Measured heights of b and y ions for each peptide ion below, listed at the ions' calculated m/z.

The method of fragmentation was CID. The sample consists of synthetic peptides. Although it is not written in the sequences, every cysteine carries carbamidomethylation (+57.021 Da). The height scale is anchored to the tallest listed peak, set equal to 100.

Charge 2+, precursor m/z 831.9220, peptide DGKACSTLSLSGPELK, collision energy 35
<pre>
260.20 | 6 y2
301.15 | 3 b3
372.19 | 12 b4
389.24 | 1 y3
417.19 | 1 b8^2
472.28 | 1 y9^2
486.29 | 12 y4
517.25 | 1 b10^2
532.22 | 12 b5
543.31 | 19 y5
566.32 | 1 y11^2
589.28 | 1 b12^2
619.25 | 7 b6
630.35 | 35 y6
646.33 | 1 y12^2
681.85 | 2 y13^2
702.33 | 9 b14^2
720.30 | 5 b7
743.43 | 21 y7
745.90 | 21 y14^2
758.87 | 6 b15^2
774.41 | 100 y15^2
833.38 | 1 b8
920.41 | 7 b9
943.55 | 20 y9
1033.50 | 18 b10
1044.59 | 20 y10
1120.53 | 15 b11
1131.63 | 32 y11
1177.55 | 6 b12
1274.60 | 4 b13
1291.66 | 41 y12
1362.69 | 42 y13
1403.65 | 11 b14
1490.79 | 1 y14
1516.73 | 7 b15
</pre>

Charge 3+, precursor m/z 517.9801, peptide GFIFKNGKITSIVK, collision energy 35
<pre>
147.11 | 1 y1
205.10 | 12 b2
246.18 | 3 y2
274.18 | 2 y5^2
297.18 | 1 b5^2
318.18 | 9 b3
330.72 | 3 y6^2
354.20 | 1 b6^2
359.27 | 2 y3
394.77 | 2 y7^2
423.28 | 3 y8^2
446.30 | 9 y4
465.25 | 4 b4
480.30 | 6 y9^2
503.30 | 20 b9^2
544.35 | 18 y10^2
547.34 | 22 y5
553.82 | 2 b10^2
593.34 | 3 b5
597.34 | 4 b11^2
617.88 | 93 y11^2
653.88 | 7 b12^2
660.43 | 27 y6
674.42 | 100 y12^2
703.41 | 8 b13^2
707.39 | 2 b6
747.96 | 2 y13^2
764.41 | 2 b7
788.52 | 1 y7
845.55 | 2 y8
892.50 | 5 b8
959.59 | 6 y9
1005.59 | 1 b9
1087.68 | 1 y10
1106.64 | 1 b10
1193.67 | 1 b11
</pre>

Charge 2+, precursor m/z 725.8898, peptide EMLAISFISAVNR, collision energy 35
<pre>
261.09 | 3 b2
289.16 | 11 y2
330.20 | 1 y6^2
374.17 | 7 b3
388.23 | 13 y3
403.73 | 1 y7^2
445.21 | 16 b4
447.25 | 4 y8^2
459.27 | 37 y4
503.79 | 2 y9^2
539.31 | 1 y10^2
546.30 | 55 y5
558.30 | 25 b5
595.85 | 8 y11^2
645.33 | 10 b6
659.38 | 34 y6
661.37 | 16 y12^2
792.40 | 13 b7
806.45 | 25 y7
893.48 | 100 y8
905.48 | 25 b8
992.51 | 16 b9
1006.57 | 28 y9
1063.55 | 6 b10
1077.61 | 16 y10
1162.62 | 11 b11
1190.69 | 6 y11
1276.66 | 3 b12
1321.73 | 3 y12
</pre>

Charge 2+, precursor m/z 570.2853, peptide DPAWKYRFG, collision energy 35
<pre>
213.09 | 1 b2
223.11 | 1 y2
284.12 | 3 b3
335.69 | 1 y5^2
379.21 | 2 y3
381.18 | 5 b6^2
428.73 | 5 y6^2
459.24 | 3 b7^2
464.25 | 5 y7^2
470.20 | 3 b4
512.77 | 100 y8^2
532.77 | 16 b8^2
542.27 | 17 y4
598.30 | 1 b5
670.37 | 8 y5
761.36 | 1 b6
856.45 | 8 y6
917.46 | 1 b7
927.48 | 1 y7
1024.54 | 1 y8
1064.53 | 1 b8
</pre>

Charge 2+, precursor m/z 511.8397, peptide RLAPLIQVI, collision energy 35
<pre>
219.64 | 1 b4^2
231.17 | 8 y2
270.19 | 1 b2
276.19 | 1 b5^2
332.73 | 5 b6^2
341.23 | 8 b3
359.23 | 6 y3
396.76 | 23 b7^2
438.28 | 1 b4
446.29 | 100 b8^2
472.31 | 1 y4
551.37 | 4 b5
585.40 | 1 y5
664.45 | 12 b6
682.45 | 5 y6
753.49 | 1 y7
792.51 | 33 b7
891.58 | 6 b8
</pre>

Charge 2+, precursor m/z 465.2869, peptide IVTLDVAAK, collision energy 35
<pre>
147.11 | 1 y1
213.16 | 24 b2
218.15 | 1 y2
252.14 | 1 y5^2
289.19 | 1 y3
314.21 | 3 b3
359.21 | 2 y7^2
388.26 | 1 y4
427.29 | 1 b4
503.28 | 4 y5
542.32 | 1 b5
616.37 | 6 y6
641.39 | 1 b6
712.42 | 1 b7
717.41 | 100 y7
783.46 | 1 b8
816.48 | 3 y8
</pre>

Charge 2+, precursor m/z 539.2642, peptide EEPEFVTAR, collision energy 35
<pre>
175.12 | 2 y1
246.16 | 6 y2
259.09 | 8 b2
297.17 | 1 y5^2
347.20 | 52 y3
356.15 | 1 b3
410.22 | 100 y7^2
446.27 | 24 y4
485.19 | 3 b4
593.34 | 9 y5
632.26 | 1 b5
722.38 | 2 y6
731.32 | 2 b6
819.44 | 27 y7
832.37 | 1 b7
903.41 | 2 b8
948.48 | 1 y8
</pre>

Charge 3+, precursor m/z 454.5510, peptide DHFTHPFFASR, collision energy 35
<pre>
131.58 | 1 y2^2
167.10 | 1 y3^2
175.12 | 1 y1
200.58 | 1 b3^2
251.11 | 1 b4^2
253.09 | 17 b2
262.15 | 1 y2
314.17 | 1 y5^2
319.64 | 2 b5^2
333.19 | 4 y3
362.69 | 100 y6^2
368.16 | 2 b6^2
400.16 | 5 b3
431.22 | 4 y7^2
441.70 | 8 b7^2
480.26 | 25 y4
501.21 | 4 b4
515.23 | 3 b8^2
550.75 | 1 b9^2
555.28 | 36 y9^2
594.27 | 2 b10^2
627.32 | 5 y5
638.27 | 21 b5
724.38 | 9 y6
735.32 | 1 b6
861.44 | 1 y7
</pre>

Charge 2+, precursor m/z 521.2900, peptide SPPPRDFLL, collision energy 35
<pre>
185.09 | 15 b2
245.19 | 3 y2
282.14 | 5 b3
325.67 | 1 b6^2
379.20 | 1 b4
380.72 | 1 y6^2
392.25 | 1 y3
399.20 | 4 b7^2
429.25 | 100 y7^2
455.74 | 56 b8^2
477.77 | 19 y8^2
507.28 | 1 y4
535.30 | 1 b5
650.33 | 3 b6
663.38 | 1 y5
760.44 | 15 y6
797.39 | 7 b7
857.49 | 85 y7
910.48 | 12 b8
954.54 | 1 y8
</pre>

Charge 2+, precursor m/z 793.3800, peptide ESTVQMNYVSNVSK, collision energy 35
<pre>
234.14 | 9 y2
318.13 | 2 b3
333.21 | 9 y3
417.20 | 8 b4
447.26 | 18 y4
534.29 | 73 y5
545.26 | 6 b5
585.28 | 14 y10^2
633.36 | 37 y6
634.82 | 13 y11^2
676.30 | 28 b6
685.34 | 19 y12^2
728.86 | 4 y13^2
796.42 | 2 y7
910.46 | 53 y8
953.40 | 6 b8
1041.50 | 80 y9
1052.47 | 17 b9
1139.50 | 6 b10
1169.56 | 100 y10
1253.55 | 5 b11
1268.63 | 12 y11
1352.62 | 17 b12
1369.68 | 3 y12
1439.65 | 6 b13
1456.71 | 1 y13
</pre>

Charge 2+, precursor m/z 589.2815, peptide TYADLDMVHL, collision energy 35
<pre>
265.12 | 30 b2
269.16 | 8 y2
336.16 | 9 b3
364.19 | 1 y6^2
368.23 | 4 y3
451.18 | 7 b4
457.23 | 1 y8^2
499.27 | 10 y4
523.73 | 10 b9^2
538.76 | 5 y9^2
564.27 | 8 b5
614.30 | 25 y5
679.29 | 6 b6
727.38 | 14 y6
810.33 | 2 b7
842.41 | 27 y7
909.40 | 5 b8
913.44 | 100 y8
1046.46 | 1 b9
1076.51 | 1 y9
</pre>

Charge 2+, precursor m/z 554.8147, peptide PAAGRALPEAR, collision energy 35
<pre>
169.10 | 1 b2
175.12 | 5 y1
227.13 | 1 b5^2
240.13 | 1 b3
246.16 | 54 y2
293.17 | 1 y5^2
297.16 | 1 b4
319.19 | 1 b7^2
375.20 | 1 y3
432.24 | 3 b9^2
435.25 | 1 y8^2
453.26 | 5 b5
467.76 | 3 b10^2
470.77 | 2 y9^2
472.25 | 6 y4
506.29 | 3 y10^2
524.29 | 6 b6
585.34 | 2 y5
637.38 | 10 b7
656.37 | 7 y6
734.43 | 1 b8
812.47 | 1 y7
863.47 | 100 b9
869.50 | 1 y8
934.51 | 8 b10
940.53 | 1 y9
1011.57 | 1 y10
</pre>

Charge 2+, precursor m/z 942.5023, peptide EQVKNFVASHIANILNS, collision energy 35
<pre>
333.18 | 1 y3
357.18 | 4 b3
441.25 | 4 y8^2
446.26 | 2 y4
458.75 | 1 b8^2
484.76 | 2 y9^2
485.27 | 2 b4
502.26 | 2 b9^2
520.28 | 2 y10^2
560.30 | 8 y5
569.81 | 1 y11^2
570.79 | 3 b10^2
599.31 | 9 b5
627.34 | 11 b11^2
631.34 | 9 y6
643.35 | 3 y12^2
700.37 | 2 y13^2
719.88 | 29 b13^2
744.43 | 8 y7
746.38 | 7 b6
764.42 | 12 y14^2
776.42 | 50 b14^2
813.95 | 13 y15^2
832.96 | 58 b15^2
845.45 | 14 b7
881.48 | 39 y8
889.98 | 100 b16^2
916.49 | 36 b8
968.52 | 19 y9
1003.52 | 6 b9
1039.55 | 21 y10
1138.62 | 11 y11
1140.58 | 9 b10
1253.66 | 17 b11
1285.69 | 22 y12
1324.70 | 14 b12
1399.73 | 15 y13
1438.74 | 6 b13
1527.83 | 1 y14
1551.83 | 3 b14
1626.90 | 1 y15
</pre>